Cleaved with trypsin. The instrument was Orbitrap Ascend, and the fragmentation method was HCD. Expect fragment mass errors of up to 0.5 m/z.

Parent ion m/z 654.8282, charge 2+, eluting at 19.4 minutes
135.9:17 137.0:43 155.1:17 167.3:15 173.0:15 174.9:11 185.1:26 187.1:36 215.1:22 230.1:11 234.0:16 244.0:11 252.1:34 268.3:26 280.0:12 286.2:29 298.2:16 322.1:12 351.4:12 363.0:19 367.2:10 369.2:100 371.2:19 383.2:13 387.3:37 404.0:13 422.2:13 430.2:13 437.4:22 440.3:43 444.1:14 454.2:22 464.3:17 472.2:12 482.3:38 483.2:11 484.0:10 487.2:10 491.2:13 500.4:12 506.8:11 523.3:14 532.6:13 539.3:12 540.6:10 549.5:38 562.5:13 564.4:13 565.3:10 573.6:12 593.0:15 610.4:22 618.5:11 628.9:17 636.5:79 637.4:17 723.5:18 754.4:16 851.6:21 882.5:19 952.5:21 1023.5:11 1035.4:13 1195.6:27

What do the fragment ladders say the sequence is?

Precursor record: m/z 654.8282 | charge 2+ | neutral mass 1307.642 Da.

y series read C-terminus first; origin at water plus a proton (19.018):
y? 155.1: +136.1 = a gap that this step does not resolve
y? 252.1: +97.0 = P
y? 549.5: +297.4 = a gap, perhaps C(+57.02) + H
y? 636.5: +87.0 = S
y? 723.5: +87.0 = S
y? 851.6: +128.1 = K/Q
y? 952.5: +100.9 = T
y? 1023.5: +71.0 = A
y? 1195.6: +172.1 = a gap, perhaps A + T, or D + G
From the final y ion to the full peptide (MH+): 113.0 = L/I

Combined: L[gap 172.1]AT(K/Q)SS[gap 297.4]P[gap 136.1]. These steps give only the mass of each gap. Read L as L or I.

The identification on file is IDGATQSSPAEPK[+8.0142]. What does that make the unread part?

172.1 = DG (calculated 172.048)
297.4 = PAE (calculated 297.132)
136.1 = K[+8.0142] (calculated 136.109)
Whole peptide: calculated 1307.645 Da, measured 1307.642.

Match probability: 99%
Ions assigned: y6+ (636.5), y1-H2O+ (137.0), b5-H2O+ (440.3), y5+ (549.5), y2+ (252.1), b3+ (286.2), y12+ (1195.6), b3-H2O+ (268.3), y8+ (851.6), y9+ (952.5), y7+ (723.5), y6+ isotope (637.4), y1+ (155.1), a5+ (430.2), y10+ (1023.5)